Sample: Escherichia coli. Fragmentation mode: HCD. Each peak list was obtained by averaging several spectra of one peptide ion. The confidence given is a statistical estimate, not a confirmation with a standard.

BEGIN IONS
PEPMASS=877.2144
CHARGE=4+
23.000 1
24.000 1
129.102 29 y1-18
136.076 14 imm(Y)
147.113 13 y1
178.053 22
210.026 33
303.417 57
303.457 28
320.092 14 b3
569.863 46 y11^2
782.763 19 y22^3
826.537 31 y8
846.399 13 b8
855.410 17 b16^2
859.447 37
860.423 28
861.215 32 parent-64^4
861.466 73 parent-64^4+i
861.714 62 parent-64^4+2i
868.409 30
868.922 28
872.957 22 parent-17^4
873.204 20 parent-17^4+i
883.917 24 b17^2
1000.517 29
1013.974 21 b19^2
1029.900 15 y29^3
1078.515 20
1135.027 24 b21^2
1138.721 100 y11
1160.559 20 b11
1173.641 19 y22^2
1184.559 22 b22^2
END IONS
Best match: GM(ox)DVADKISQVPTHDVGPYQNVPSKPVVILSAK, 0.90
PTMs: oxidation on M2 | Molecular formula: C155H253N41O49S | Monoisotopic mass: 3504.8287 Da | Organism: Escherichia coli